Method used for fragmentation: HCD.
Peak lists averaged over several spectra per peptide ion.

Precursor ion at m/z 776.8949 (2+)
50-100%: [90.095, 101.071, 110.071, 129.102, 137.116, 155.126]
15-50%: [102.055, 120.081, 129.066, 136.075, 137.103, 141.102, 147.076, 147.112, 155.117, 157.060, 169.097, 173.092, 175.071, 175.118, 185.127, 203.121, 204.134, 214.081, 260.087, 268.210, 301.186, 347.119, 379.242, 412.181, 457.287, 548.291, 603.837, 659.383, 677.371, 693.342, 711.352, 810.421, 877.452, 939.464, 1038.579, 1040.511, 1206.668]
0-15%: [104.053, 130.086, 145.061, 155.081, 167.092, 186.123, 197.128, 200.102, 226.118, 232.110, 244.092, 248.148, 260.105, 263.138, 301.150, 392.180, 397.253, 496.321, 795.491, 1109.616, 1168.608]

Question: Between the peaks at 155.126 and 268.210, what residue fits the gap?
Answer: Spacing 113.084 -> leucine or isoleucine (L/I), residue mass 113.084.

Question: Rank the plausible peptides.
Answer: SSGDPADQK[Label:13C(6)15N(2)]YVELK[Label:13C(6)15N(2)] - confident, 99%

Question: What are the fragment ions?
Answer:
- 155.126: y1
- 268.210: y2
- 397.253: y3
- 496.321: y4
- 659.383: y5
- 795.491: y6
- 1038.579: y8
- 1109.616: y9
- 1206.668: y10
- 603.837: y10^2
- 175.071: b2
- 347.119: b4
- 137.116: y1-18
- 379.242: y3-18
- 157.060: b2-18
- 214.081: b3-18
- 147.076: a2
- 260.087: int SGD
- 392.180: int YVE
- 412.181: int PADQ
- 548.291: int PADQK[Label:13C(6)15N(2)]
- 711.352: int PADQK[Label:13C(6)15N(2)]Y
- 101.071: imm Q
- 102.055: imm E
- 136.075: imm Y